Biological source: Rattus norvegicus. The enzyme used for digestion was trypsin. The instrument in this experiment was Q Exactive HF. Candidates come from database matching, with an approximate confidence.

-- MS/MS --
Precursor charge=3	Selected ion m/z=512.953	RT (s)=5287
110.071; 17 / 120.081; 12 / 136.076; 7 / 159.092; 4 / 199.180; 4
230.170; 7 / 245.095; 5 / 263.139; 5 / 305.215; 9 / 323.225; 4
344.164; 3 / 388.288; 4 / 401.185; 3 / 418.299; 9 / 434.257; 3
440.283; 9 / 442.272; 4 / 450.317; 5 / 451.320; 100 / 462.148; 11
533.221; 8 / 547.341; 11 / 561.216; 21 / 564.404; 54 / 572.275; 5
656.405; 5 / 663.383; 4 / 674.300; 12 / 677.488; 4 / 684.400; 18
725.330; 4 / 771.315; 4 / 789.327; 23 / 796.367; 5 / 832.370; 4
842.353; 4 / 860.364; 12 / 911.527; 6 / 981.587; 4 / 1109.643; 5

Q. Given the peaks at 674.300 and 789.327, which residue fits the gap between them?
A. The separation is 115.027, consistent with aspartate (D) at residue mass 115.027.

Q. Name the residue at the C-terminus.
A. Lysine, i.e. K.

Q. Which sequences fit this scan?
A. C(+57.02)GPM(+15.99)VLDALIK(+304.21) - 0.85 or C(+57.02)GP(+15.99)MVLDALIK(+304.21) - 0.10

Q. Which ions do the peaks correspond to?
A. 451.32 [y1 +K(+304.21)], 564.40 [y2 +I], 677.49 [y3 +L], 462.15 [b4], 561.22 [b5 +V], 674.30 [b6 +L], 789.33 [b7 +D], 860.36 [b8 +A], 725.33 [b7-CH4SO], 771.32 [b7-H2O], 796.37 [b8-CH4SO], 842.35 [b8-H2O], 533.22 [a5], 832.37 [a8], 245.10 [internal PM(+15.99)], 344.16 [internal PM(+15.99)V], 401.19 [internal GPM(+15.99)V], 572.28 [internal PM(+15.99)VLD], 305.22 [whole tag]

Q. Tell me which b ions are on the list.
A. b4, b5, b6, b7 and b8.

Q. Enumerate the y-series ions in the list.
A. y1, y2 and y3.